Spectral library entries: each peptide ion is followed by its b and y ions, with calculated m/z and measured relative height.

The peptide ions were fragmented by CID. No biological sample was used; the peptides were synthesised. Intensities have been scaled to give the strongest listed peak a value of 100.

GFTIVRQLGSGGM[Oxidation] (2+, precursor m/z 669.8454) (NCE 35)
205.0972	2	b2
223.0747	5	y2
280.0962	11	y3
306.1448	4	b3
367.1282	19	y4
401.7321	8	b7^2
411.2003	2	y8^2
419.2289	4	b4
424.1497	49	y5
458.2742	8	b8^2
460.7346	2	y9^2
517.2766	6	y10^2
518.2973	9	b5
530.3009	2	b10^2
537.2337	19	y6
558.8116	18	b11^2
567.8004	24	y11^2
587.3224	5	b12^2
641.3347	13	y12^2
674.3984	3	b6
802.4570	15	b7
821.3934	31	y8
915.5411	100	b8
920.4619	18	y9
972.5625	37	b9
1033.5459	4	y10
1059.5946	25	b10
1116.6160	10	b11
1134.5936	33	y11
1173.6375	9	b12

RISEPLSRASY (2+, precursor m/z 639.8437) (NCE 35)
182.0812	2	y1
269.1132	7	y2
270.1924	4	b2
340.1503	6	y3
357.2245	7	b3
392.2216	2	b7^2
461.7351	12	y8^2
470.2722	48	b8^2
486.2671	70	b4
496.2514	3	y4
505.7907	8	b9^2
583.2834	8	y5
696.4039	29	b6
783.4359	13	b7
793.4203	100	y7
922.4629	15	y8
1009.4949	21	y9
1010.5742	8	b9
1122.5790	19	y10

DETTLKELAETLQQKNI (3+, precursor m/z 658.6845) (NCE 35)
245.0768	4	b2
246.1448	10	y2
315.6821	2	y5^2
346.1245	2	b3
372.2242	6	y6^2
374.2398	8	y3
409.2005	4	b7^2
422.7480	4	y7^2
447.1722	2	b4
465.7426	4	b8^2
487.2693	4	y8^2
501.2611	8	b9^2
502.2984	13	y4
522.7878	2	y9^2
560.2562	4	b5
565.7824	8	b10^2
579.3299	6	y10^2
616.3063	29	b11^2
630.3569	31	y5
643.8512	71	y11^2
672.8483	21	b12^2
688.3512	2	b6
736.8776	19	b13^2
743.4410	6	y6
764.4407	4	y13^2
800.9069	23	b14^2
814.9645	4	y14^2
817.3938	4	b7
844.4887	8	y7
864.9543	100	b15^2
930.4778	10	b8
1001.5150	8	b9
1130.5576	8	b10
1231.6052	4	b11
1344.6893	2	b12

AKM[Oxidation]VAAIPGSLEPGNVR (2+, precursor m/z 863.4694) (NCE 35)
446.2432	2	b4
517.2803	5	b5
542.3045	14	y5
588.3174	6	b6
640.8515	1	y13^2
671.3471	4	y6
701.4014	53	b7
784.4312	2	y7
798.4542	2	b8
827.9509	2	y16^2
855.4757	4	b9
928.4847	3	y9
942.5077	2	b10
1025.5375	100	y10
1055.5918	3	b11
1138.6215	11	y11
1184.6344	8	b12
1209.6586	8	y12
1280.6957	5	y13
1281.6871	4	b13
1379.7642	3	y14
1551.8199	1	b16

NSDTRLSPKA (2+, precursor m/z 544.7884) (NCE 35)
202.0822	9	b2
218.1499	4	y2
315.2027	26	y3
317.1092	5	b3
336.2136	4	y6^2
386.7374	24	y7^2
387.6907	4	b7^2
402.2347	5	y4
436.2170	10	b8^2
444.2509	12	y8^2
487.7669	16	y9^2
500.2645	30	b9^2
515.3188	22	y5
574.2579	7	b5
671.4199	32	y6
687.3420	15	b6
772.4676	16	y7
774.3741	100	b7
871.4268	5	b8
887.4945	18	y8
974.5266	2	y9

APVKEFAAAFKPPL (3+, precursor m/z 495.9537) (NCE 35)
169.0972	2	b2
229.1547	3	y2
268.1656	2	b3
301.1891	13	y5^2
326.2074	17	y3
336.7076	27	y6^2
372.2262	54	y7^2
396.2605	5	b4
407.7447	47	y8^2
443.2451	98	b9^2
454.3024	28	y4
481.2789	7	y9^2
516.7793	12	b10^2
525.3031	4	b5
545.8002	4	y10^2
580.8268	5	b11^2
601.3708	100	y5
609.8477	7	y11^2
629.3531	12	b12^2
659.3819	19	y12^2
672.4079	64	y6
677.8795	3	b13^2
707.9083	8	y13^2
743.4450	44	y7
814.4457	30	b8
885.4828	8	b9

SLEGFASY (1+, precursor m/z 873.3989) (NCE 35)
269.1132	4	y2
330.1660	3	b3
340.1503	8	y3
387.1874	17	b4
487.2187	8	y4
534.2559	42	b5
544.2402	28	y5
605.2930	100	b6
673.2828	59	y6
692.3250	89	b7